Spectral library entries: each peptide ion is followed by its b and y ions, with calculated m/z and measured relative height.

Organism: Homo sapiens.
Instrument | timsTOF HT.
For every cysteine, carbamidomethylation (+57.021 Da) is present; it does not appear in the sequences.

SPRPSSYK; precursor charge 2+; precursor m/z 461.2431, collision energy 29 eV
775.373  100 <b7>
612.310  81 <b6>
525.278  36 <b5>
341.193  33 <b3>
397.208  28 <y3>
310.176  21 <y2>
834.447  15 <y7>
581.293  14 <y5>
484.240  14 <y4>
737.394  11 <y6>

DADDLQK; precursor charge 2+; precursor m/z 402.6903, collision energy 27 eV
618.309  100 <y5>
388.255  48 <y3>
689.346  33 <y6>
275.171  32 <y2>
302.098  32 <b3>
503.282  20 <y4>

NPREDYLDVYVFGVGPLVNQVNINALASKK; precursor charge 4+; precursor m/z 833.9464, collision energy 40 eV
1003.448  100 <b8>
551.762  96 <b9²⁺>
1102.516  88 <b9>
833.486  86 <y16²⁺>
985.065  86 <y19²⁺>
883.020  61 <y17²⁺>
502.228  60 <b8²⁺>
756.362  58 <b12²⁺>
1265.580  58 <b10>
731.441  55 <y7>
1116.131  54 <y21²⁺>
633.293  49 <b10²⁺>
756.449  48 <y14²⁺>
433.277  45 <y4>
911.531  44 <y18²⁺>
546.361  44 <y5>
784.873  42 <b13²⁺>
775.337  41 <b6>
804.975  41 <y15²⁺>
1364.648  39 <b11>
958.568  37 <y9>
362.240  37 <y3>
617.398  35 <y6>
682.828  34 <b11²⁺>
699.907  34 <y13²⁺>
612.274  31 <b5>
1057.636  29 <y10>
844.525  25 <y8>
275.208  24 <y2>
1185.695  24 <y11>
1299.738  23 <y12>
1034.599  20 <y20²⁺>
888.421  19 <b7>

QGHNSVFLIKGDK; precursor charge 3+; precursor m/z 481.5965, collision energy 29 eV
560.340  100 <y5>
673.424  83 <y6>
524.221  60 <b5>
447.256  57 <y4>
560.822  57 <y10²⁺>
820.493  42 <y7>
262.614  41 <b5²⁺>
323.146  38 <b3>
410.750  35 <y7²⁺>
1120.636  29 <y10>
262.140  28 <y2>
319.161  28 <y3>
883.442  26 <b8>
437.189  26 <b4>
623.290  25 <b6>
770.358  23 <b7>
629.351  20 <y11²⁺>

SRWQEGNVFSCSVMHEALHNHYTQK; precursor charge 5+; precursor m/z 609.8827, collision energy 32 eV
858.385  100 <b7>
558.278  52 <b4>
744.342  48 <b6>
687.321  39 <b5>
754.857  34 <y12²⁺>
847.907  33 <y14²⁺>
689.337  27 <y11²⁺>
539.282  21 <y4>
927.922  21 <y15²⁺>
244.140  19 <b2>
927.443  19 <y7>
676.341  17 <y5>
464.225  17 <y7²⁺>
790.384  16 <y6>
971.438  15 <y16²⁺>
804.391  15 <y13²⁺>
957.454  15 <b8>
429.696  14 <b7²⁺>
430.220  14 <b3>
479.230  13 <b8²⁺>
376.219  11 <y3>
215.613  10 <b3²⁺>
552.765  10 <b9²⁺>
1240.607  10 <y10>
967.917  9 <b16²⁺>
620.807  8 <y10²⁺>
275.171  8 <y2>
372.675  8 <b6²⁺>
395.696  8 <y6²⁺>
279.643  7 <b4²⁺>
344.164  7 <b5²⁺>
520.767  7 <y8²⁺>
556.286  6 <y9²⁺>
1040.527  6 <y8>
596.281  5 <b10²⁺>
1479.680  5 <y24²⁺>
1094.507  5 <y18²⁺>
1377.666  5 <y11>
338.674  5 <y5²⁺>
1180.039  5 <y20²⁺>
1111.564  4 <y9>
834.867  4 <b14²⁺>
719.812  3 <b12²⁺>
1044.973  3 <y17²⁺>
1335.590  3 <b22²⁺>
1104.522  3 <b9>
903.396  3 <b15²⁺>
676.296  3 <b11²⁺>
1694.807  2 <y14>
1508.706  2 <y12>

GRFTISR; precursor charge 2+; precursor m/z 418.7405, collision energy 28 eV
662.362  100 <b6>
476.283  96 <y4>
375.235  93 <y3>
575.330  87 <b5>
262.151  73 <y2>
623.351  72 <y5>
462.246  66 <b4>
361.198  60 <b3>

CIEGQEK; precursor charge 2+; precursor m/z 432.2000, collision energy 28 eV
404.214  100 <y3>
276.155  79 <y2>
590.278  78 <y5>
703.362  72 <y6>
461.235  49 <y4>

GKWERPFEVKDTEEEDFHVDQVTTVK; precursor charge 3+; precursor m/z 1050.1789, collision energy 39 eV
988.455  100 <b16²⁺>
675.404  83 <y6>
1010.479  72 <y17²⁺>
1180.053  60 <b19²⁺>
790.430  50 <y7>
801.899  48 <b13²⁺>
930.942  48 <b15²⁺>
1030.510  48 <b8>
1061.990  44 <b17²⁺>
888.918  42 <y15²⁺>
1026.558  41 <y9>
1130.519  39 <b18²⁺>
889.499  28 <y8>
1124.534  23 <y19²⁺>

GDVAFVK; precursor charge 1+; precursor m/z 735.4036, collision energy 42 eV
464.287  100 <y4>
589.298  100 <b6>
563.355  98 <y5>
393.250  69 <y3>
490.230  56 <b5>
343.161  39 <b4>

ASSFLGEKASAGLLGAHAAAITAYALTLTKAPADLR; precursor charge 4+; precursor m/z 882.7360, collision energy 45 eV
288.203  100 <y2>
966.052  67 <y19²⁺>
543.319  54 <y10²⁺>
1013.042  47 <b22²⁺>
1048.560  47 <b23²⁺>
1098.610  47 <y22²⁺>
770.452  47 <y7>
984.584  46 <y9>
610.320  43 <b13²⁺>
1049.526  41 <b11>
506.261  38 <b5>
871.500  36 <y8>
978.489  36 <b10>
1165.611  33 <b25²⁺>
1198.715  30 <y11>
905.976  28 <b20²⁺>
1106.548  26 <b12>
1275.724  26 <y26²⁺>
799.420  26 <b17²⁺>
962.518  26 <b21²⁺>
692.325  25 <b7>
571.320  23 <y5>
642.357  21 <y6>
1085.631  20 <y10>

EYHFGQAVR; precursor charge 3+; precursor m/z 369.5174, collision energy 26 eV
473.283  100 <y4>
762.321  97 <b6>
430.172  91 <b3>
345.224  80 <y3>
274.187  77 <y2>
677.373  72 <y6>
634.262  65 <b5>
530.305  49 <y5>

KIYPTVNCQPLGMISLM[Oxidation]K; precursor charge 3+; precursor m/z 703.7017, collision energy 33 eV
503.277  100 <y9²⁺>
488.750  95 <b8²⁺>
795.410  79 <y7>
1005.547  78 <y9>
405.250  61 <b3>
816.461  49 <b7>
702.419  48 <b6>
603.350  47 <b5>
1104.551  38 <b9>
908.494  33 <y8>

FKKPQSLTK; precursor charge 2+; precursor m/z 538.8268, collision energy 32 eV
576.335  100 <y5>
673.388  99 <y6>
801.483  77 <y7>
276.171  63 <b2>
829.493  60 <b7>

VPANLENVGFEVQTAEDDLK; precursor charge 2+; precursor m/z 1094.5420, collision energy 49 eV
791.378  100 <y7>
624.335  73 <b6>
495.293  64 <b5>
1170.579  61 <b11>
1269.647  56 <b12>
738.378  51 <b7>
919.437  49 <y8>
490.251  40 <y4>
1041.536  38 <b10>
837.446  34 <b8>
1351.638  34 <y12>
1147.548  32 <y10>